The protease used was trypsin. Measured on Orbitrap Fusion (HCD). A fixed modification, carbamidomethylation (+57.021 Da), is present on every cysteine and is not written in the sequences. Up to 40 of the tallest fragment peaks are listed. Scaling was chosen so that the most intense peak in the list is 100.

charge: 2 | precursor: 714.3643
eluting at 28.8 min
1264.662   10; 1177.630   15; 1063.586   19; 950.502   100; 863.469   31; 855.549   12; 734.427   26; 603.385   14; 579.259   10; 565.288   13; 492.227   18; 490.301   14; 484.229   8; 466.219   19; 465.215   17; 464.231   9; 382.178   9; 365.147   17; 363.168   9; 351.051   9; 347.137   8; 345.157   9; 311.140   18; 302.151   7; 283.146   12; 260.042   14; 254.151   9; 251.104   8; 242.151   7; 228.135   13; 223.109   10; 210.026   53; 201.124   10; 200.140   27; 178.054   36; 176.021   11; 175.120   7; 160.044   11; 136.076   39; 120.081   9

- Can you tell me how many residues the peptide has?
  Its length is 12 residues.

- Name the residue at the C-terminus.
  Arginine [R].

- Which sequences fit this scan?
  YSNLSEMLTTIR
Match probability: 99%
Close rivals: none found

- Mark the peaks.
  - y8, 950.502
- immonium Y, 136.076
- y7, 863.469
- int NL-CO, 200.140
- y6, 734.427
- y9, 1063.586
- b3, 365.147
- y10, 1177.630
- y5, 603.385
- y4, 490.301
- int NL, 228.135
- int LS, 201.124
- y11, 1264.662
- a2, 223.109
- b3-H2O, 347.137
- b2, 251.104
- y1, 175.120

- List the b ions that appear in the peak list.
  b2 and b3.

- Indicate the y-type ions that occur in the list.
  y1, y4, y5, y6, y7, y8, y9, y10 and y11.